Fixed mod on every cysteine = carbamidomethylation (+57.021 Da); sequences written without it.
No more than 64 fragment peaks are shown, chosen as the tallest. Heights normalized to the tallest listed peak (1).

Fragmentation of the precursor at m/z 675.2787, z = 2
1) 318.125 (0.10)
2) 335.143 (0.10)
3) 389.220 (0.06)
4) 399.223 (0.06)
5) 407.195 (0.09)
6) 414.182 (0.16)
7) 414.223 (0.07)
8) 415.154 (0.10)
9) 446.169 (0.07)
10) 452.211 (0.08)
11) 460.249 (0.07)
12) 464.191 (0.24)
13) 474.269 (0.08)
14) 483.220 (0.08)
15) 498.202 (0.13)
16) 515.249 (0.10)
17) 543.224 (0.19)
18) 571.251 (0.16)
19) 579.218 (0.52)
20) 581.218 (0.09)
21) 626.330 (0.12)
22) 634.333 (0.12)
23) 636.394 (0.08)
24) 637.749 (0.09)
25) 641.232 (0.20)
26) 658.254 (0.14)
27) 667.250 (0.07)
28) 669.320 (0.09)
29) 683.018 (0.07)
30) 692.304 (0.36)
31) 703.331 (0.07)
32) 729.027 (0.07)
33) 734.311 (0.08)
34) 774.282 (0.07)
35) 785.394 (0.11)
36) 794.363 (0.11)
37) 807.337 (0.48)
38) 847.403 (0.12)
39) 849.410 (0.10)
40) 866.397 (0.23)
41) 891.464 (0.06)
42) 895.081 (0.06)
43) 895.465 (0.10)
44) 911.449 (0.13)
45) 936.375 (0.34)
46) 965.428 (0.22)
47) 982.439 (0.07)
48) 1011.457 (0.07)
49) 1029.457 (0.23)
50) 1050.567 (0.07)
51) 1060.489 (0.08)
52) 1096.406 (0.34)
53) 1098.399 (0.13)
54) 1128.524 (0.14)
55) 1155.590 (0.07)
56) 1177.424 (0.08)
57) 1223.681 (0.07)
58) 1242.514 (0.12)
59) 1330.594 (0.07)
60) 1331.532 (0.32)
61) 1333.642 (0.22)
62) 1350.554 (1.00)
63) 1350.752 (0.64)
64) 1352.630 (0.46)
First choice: (+26.02)-LNCEDIDECR (90%)
PTMs: an acetaldehyde adduct on the N-terminus | Error: +3.0 ppm | Explained intensity: 30% | Bonds covered: 7 of 9 | Observed mass: 1348.543 Da
Fragment matches: 335.143 -> y2 | 464.191 -> y3 | 579.218 -> y4 | 692.304 -> y5 | 807.337 -> y6 | 936.375 -> y7 | 1096.406 -> y8 | 414.182 -> b3 | 543.224 -> b4 | 658.254 -> b5 | 318.125 -> y2-NH3 | 641.232 -> b5-NH3

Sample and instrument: The material is from Homo sapiens. The peptides result from digestion with trypsin. The mass spectrometer was timsTOF Pro. These are deconvoluted peaks, so an ion of higher charge, the precursor included, can appear at its 1+ m/z.